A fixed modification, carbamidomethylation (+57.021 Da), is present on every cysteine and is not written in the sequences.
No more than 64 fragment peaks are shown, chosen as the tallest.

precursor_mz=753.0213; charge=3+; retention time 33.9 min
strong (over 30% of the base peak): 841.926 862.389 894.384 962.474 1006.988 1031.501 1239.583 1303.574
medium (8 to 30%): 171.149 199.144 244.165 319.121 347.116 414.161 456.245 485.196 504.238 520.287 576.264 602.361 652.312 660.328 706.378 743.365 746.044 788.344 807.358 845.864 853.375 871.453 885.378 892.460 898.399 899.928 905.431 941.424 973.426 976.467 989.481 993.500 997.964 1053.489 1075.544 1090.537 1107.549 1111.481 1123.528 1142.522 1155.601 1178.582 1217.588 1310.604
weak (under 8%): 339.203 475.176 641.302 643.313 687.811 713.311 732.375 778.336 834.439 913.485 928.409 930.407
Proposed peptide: VVISAPSNDAPMFVM[Oxidation]GVNNEK with a sodium ion in place of a proton (+21.982 Da) (unlocalised) 0.90
Peak annotations:
862.389 y16-CH4SO^2
894.384 y16^2
807.358 y7
905.431 b9
743.365 y7-CH4SO
660.328 y6
1217.588 y11-CH4SO
845.864 y15^2
973.426 y18^2
941.424 y18-CH4SO^2
199.144 b2
171.149 a2
504.238 y4
885.378 y16-H2O^2
976.467 b10
1053.489 y9
643.313 y6-NH3
641.302 y11^2

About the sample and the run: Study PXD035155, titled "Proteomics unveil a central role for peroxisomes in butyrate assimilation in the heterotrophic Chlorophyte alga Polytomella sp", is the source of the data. The sample derives from Polytomella sp. SAG 198.80. Sample details: strain: SAG 198.80; material: cells; medium: HBP medium with butyrate (1 gC/L); time: exponential growth phase. The protease used was trypsin. Mass spectrometer used: Q Exactive HF.